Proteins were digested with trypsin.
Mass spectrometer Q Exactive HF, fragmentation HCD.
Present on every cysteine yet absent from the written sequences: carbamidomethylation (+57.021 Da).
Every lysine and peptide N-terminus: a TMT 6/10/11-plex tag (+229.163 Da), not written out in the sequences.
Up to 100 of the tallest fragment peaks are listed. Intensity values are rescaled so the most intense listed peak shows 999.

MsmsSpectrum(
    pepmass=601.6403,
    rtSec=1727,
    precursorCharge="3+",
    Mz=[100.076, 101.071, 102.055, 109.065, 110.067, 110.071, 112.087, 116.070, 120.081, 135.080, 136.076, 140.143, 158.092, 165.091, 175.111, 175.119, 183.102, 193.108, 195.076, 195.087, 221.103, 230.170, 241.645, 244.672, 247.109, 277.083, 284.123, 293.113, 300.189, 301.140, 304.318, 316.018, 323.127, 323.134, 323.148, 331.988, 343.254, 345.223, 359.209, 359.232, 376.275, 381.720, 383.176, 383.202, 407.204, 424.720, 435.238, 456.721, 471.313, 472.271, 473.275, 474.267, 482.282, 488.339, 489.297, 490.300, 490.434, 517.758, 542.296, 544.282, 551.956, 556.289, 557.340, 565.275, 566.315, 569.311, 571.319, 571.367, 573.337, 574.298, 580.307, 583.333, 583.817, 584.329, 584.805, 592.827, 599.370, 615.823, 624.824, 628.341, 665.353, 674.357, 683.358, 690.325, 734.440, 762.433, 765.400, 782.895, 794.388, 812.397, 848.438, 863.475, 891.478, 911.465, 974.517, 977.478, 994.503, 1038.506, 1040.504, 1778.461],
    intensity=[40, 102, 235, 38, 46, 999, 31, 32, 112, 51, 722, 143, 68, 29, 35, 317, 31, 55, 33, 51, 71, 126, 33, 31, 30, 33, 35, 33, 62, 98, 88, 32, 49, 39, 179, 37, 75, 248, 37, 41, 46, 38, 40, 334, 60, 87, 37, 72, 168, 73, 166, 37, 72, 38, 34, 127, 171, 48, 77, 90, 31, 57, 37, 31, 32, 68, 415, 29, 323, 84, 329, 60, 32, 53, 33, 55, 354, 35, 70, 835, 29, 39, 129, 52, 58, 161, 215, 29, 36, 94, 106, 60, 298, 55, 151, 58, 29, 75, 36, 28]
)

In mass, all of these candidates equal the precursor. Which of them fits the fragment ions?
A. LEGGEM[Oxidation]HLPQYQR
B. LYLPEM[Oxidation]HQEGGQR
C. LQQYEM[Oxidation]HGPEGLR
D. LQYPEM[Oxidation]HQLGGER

Answer: C
How many b and y ions does each candidate match? 2 for A, 2 for B, 14 for C and 3 for D.

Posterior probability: 0.99
Ions assigned:
m/z 110.071: imm(H)
m/z 628.341: y6
m/z 136.076: imm(Y)
m/z 571.319: y5
m/z 599.370: b3
m/z 383.202: y7^2
m/z 580.307: precursor-CH4SO^3
m/z 175.119: y1
m/z 891.478: b5
m/z 345.223: y3
m/z 102.055: imm(E)
m/z 765.400: y7
m/z 471.313: b2
m/z 762.433: b4
m/z 974.517: b6-CH4SO
m/z 230.170: intact tag
m/z 848.438: y8-CH4SO
m/z 101.071: imm(Q)
m/z 424.720: y8-CH4SO^2
m/z 1038.506: b6
m/z 343.254: b1
m/z 456.721: y8^2
m/z 158.092: y1-NH3
m/z 863.475: a5
m/z 734.440: a4
m/z 977.478: y9-CH4SO
m/z 195.087: int. HG
m/z 474.267: y4
m/z 284.123: int. GPE
m/z 277.083: int. EM[Oxidation]
m/z 293.113: int. YE
m/z 112.087: imm(R-NH3)